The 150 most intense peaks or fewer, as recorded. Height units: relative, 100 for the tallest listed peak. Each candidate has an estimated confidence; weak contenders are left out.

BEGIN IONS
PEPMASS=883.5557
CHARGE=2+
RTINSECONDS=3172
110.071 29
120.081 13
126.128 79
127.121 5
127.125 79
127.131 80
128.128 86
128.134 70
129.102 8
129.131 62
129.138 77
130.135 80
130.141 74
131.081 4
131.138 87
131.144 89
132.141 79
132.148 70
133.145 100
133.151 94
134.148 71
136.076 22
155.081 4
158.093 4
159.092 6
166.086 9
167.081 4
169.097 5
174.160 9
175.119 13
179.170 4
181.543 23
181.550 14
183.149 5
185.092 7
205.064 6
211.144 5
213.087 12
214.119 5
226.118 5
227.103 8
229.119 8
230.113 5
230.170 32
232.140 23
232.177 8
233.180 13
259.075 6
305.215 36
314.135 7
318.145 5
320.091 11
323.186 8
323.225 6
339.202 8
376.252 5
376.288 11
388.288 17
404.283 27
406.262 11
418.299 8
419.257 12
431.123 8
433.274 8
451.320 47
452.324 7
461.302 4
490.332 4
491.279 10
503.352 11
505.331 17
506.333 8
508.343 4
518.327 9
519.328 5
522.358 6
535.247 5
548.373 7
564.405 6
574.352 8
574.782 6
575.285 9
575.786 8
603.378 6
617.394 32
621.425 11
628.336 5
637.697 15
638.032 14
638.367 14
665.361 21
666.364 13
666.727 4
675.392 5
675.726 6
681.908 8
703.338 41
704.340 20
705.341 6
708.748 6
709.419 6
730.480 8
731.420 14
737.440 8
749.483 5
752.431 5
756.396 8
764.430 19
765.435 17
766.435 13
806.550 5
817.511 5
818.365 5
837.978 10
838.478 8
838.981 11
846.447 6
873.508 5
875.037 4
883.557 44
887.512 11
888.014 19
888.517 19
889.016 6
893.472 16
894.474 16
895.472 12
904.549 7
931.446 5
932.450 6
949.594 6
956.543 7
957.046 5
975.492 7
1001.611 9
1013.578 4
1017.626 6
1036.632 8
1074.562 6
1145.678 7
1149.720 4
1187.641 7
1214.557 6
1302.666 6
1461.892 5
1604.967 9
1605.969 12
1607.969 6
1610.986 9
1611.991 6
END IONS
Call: (+304.21)-VVNISSLQGLK(+304.21)
Confidence: high, 99%
Also possible: n/a
Mods: a TMTpro tag on the N-terminus and a TMTpro tag on K11
Formula: C67[13C]14H142N16[15N]4O22
Species: Mus musculus
Peaks accounted for: 133.145 reporter, 133.151 reporter, 131.144 reporter, 131.138 reporter, 128.128 reporter, 127.131 reporter, 130.135 reporter, 132.141 reporter, 127.125 reporter, 126.128 reporter, 129.138 reporter, 130.141 reporter, 134.148 reporter, 128.134 reporter, 132.148 reporter, 129.131 reporter, 451.320 y1, 883.557 precursor^2+, 305.215 whole tag, 617.394 b3, 404.283 b1, 376.288 a1, 887.512 b6-NH3, 621.425 y3, 503.352 b2, 730.480 b4, 1036.632 y7, 1145.678 b8, 904.549 b6, 452.324 y1 13C, 949.594 y6, 1017.626 b7, 564.405 y2, 749.483 y4, 127.121 reporter, 817.511 b5, 1149.720 y8, 875.037 precursor-NH3^2+

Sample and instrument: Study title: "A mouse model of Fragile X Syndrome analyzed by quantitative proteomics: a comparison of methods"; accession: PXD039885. The sample comes from Mus musculus. Cryopulverized cerebellum lysed by sonication, DTT/CAA, SP3 cleanup and on-bead Trypsin/LysC digestion; TMTpro labeling and high pH reverse phase fractionation; EASY-nLC 1200, 50 cm EASY-Spray column, Orbitrap Eclipse with MS2, SPS-MS3 or RTS-MS3 acquisition. Recorded for this sample: material: cerebellum; tmt mix: wild type and Fmr1 knockout. Digestion protease: trypsin. The peptide ions were fragmented by HCD; the mass spectrometer was Orbitrap Eclipse.